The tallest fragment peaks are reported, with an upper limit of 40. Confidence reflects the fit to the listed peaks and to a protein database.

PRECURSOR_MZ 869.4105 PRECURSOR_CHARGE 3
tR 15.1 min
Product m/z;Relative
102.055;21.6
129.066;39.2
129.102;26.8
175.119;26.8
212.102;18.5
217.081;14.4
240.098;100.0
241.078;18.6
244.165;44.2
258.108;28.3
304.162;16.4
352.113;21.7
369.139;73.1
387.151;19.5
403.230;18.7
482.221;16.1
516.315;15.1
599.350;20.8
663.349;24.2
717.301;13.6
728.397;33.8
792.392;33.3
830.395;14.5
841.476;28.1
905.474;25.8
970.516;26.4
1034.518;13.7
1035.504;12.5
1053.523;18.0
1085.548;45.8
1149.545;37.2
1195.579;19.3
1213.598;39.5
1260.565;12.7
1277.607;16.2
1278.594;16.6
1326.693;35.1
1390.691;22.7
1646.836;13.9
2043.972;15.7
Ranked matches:
#1 EQELSEEDKQLQDELEM(+15.99)LVER	0.99
Molecular formula: C107H176N28O45S
Calculated mass: 2605.2065 Da
Neutral mass: 2605.210 Da
Residues the ladder does not order: E1-Q2, L4-D8, K9-Q10
Peak identities: a1 = 102.055, y1 = 175.119, int SE = 217.081, b2-H2O = 240.098, b2-NH3 = 241.078, b2 = 258.108, y2 = 304.162, b3-H2O = 369.139, b3 = 387.151, y3 = 403.230, b4-H2O = 482.221, y4 = 516.315, y5-CH4SO = 599.350, y5 = 663.349, y6-CH4SO = 728.397, y6 = 792.392, y7-CH4SO = 841.476, y7 = 905.474, y8-CH4SO = 970.516, y8 = 1034.518, y9-CH4SO = 1085.548, y9 = 1149.545, y10-CH4SO = 1213.598, y10 = 1277.607, y11-CH4SO = 1326.693, y11 = 1390.691, y13 = 1646.836

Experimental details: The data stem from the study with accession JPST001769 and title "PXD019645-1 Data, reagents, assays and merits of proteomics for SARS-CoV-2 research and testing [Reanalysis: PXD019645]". Digestion protease: trypsin. The measurements were made on Orbitrap Fusion Lumos.